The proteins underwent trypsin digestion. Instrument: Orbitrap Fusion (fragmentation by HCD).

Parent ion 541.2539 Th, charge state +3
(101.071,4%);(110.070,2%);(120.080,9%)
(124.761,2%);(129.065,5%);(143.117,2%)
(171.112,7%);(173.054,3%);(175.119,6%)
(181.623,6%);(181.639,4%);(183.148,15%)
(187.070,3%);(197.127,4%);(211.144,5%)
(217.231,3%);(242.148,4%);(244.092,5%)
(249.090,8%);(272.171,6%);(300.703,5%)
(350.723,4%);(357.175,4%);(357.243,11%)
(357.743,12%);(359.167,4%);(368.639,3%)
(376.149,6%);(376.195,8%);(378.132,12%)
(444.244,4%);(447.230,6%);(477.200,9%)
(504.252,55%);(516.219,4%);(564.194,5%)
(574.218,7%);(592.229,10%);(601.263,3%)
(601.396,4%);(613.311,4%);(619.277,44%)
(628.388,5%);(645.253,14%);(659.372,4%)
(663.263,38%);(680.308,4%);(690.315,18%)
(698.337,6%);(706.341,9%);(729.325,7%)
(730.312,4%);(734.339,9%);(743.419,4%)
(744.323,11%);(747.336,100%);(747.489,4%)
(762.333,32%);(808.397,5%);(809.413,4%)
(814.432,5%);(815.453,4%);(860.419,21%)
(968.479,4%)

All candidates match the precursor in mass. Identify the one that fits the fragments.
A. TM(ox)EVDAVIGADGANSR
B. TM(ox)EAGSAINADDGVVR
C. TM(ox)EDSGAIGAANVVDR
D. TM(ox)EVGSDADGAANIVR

Choice A, TM(ox)EVDAVIGADGANSR. Matched b and y fragment ions: 14 for A, 3 for B, 3 for C and 5 for D.

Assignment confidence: 99%
Peak assignments: internal GA-CO (101.071) | internal GA (129.065) | internal AV-CO (143.117) | internal AV (171.112) | internal DG (173.054) | y1 (175.119) | internal DA (187.070) | internal IGA (242.148) | internal GAD (244.092) | b2 (249.090) | internal IGAD (357.175) | y3-NH3 (359.167) | y3 (376.195) | b3 (378.132) | y4 (447.230) | b4 (477.200) | y5 (504.252) | b5-H2O (574.218) | b5 (592.229) | y6-H2O (601.263) | y6 (619.277) | b6-H2O (645.253) | b6 (663.263) | y7 (690.315) | b7-CH4SO (698.337) | y8-H2O (729.325) | y8-NH3 (730.312) | a7 (734.339) | b7-H2O (744.323) | y8 (747.336) | b7 (762.333) | y9 (860.419)